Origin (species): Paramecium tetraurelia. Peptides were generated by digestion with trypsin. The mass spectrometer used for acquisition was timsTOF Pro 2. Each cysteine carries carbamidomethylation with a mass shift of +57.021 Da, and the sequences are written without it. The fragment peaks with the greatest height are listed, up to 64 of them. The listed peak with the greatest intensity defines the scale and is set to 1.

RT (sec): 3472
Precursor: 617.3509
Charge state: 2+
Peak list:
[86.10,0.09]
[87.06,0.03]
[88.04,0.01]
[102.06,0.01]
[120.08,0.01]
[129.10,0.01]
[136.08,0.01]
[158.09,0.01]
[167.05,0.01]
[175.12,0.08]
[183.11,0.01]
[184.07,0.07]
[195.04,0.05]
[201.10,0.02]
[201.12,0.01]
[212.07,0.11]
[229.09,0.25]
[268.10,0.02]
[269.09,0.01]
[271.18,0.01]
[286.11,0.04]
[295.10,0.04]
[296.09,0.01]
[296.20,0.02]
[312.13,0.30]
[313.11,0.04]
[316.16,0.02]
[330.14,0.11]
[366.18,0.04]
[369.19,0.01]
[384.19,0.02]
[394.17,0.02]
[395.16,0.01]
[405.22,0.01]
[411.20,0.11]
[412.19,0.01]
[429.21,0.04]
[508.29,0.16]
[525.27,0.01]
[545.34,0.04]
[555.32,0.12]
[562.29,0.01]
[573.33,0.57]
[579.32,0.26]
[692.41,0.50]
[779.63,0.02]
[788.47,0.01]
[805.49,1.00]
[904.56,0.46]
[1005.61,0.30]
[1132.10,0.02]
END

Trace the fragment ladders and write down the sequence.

The precursor is at m/z 617.3509, its charge is 2+, and its neutral mass is 1232.687 Da.

The y series goes from the C-terminus, and its starting value is water plus a proton (19.018):
y1 175.12: +156.10 = R
y 508.29: +333.17 = a gap, left open
y 579.32: +71.03 = A
y 692.41: +113.09 = L/I
y 805.49: +113.08 = L/I
y 904.56: +99.07 = V
y 1005.61: +101.05 = T
Subtracting the last y ion from MH+: 228.08 = perhaps M + P, or N + N (order unknown)

Reading from the N-terminal end, the b series starts at a proton (1.007):
b2 229.09: +228.08 = perhaps M + P, or N + N (order unknown)
b3 330.14: +101.05 = T
b4 429.21: +99.07 = V

Combined: {228.08}TVLLA{333.17}R. These steps give only the mass of each gap. Read L as L or I.

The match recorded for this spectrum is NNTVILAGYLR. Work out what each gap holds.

- NN: calculated 228.086, observed 228.08
- GYL: calculated 333.169, observed 333.17
The whole peptide comes to 1232.688 Da, against 1232.687 measured.

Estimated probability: 0.99
Peak assignments: 175.12 -> y1 +R | 508.29 -> y4 +GYL | 579.32 -> y5 +A | 692.41 -> y6 +L | 805.49 -> y7 +I | 904.56 -> y8 +V | 1005.61 -> y9 +T | 229.09 -> b2 +NN | 330.14 -> b3 +T | 429.21 -> b4 +V | 158.09 -> y1-NH3 | 271.18 -> y2-NH3 | 788.47 -> y7-NH3 | 212.07 -> b2-NH3 | 312.13 -> b3-H2O | 313.11 -> b3-NH3 | 411.20 -> b4-H2O | 525.27 -> b5-NH3 | 87.06 -> a1 | 201.10 -> a2 | 183.11 -> TV-H2O internal | 201.12 -> TV internal | 405.22 -> LAGY internal | 86.10 -> Imm-L/I | 136.08 -> Imm-Y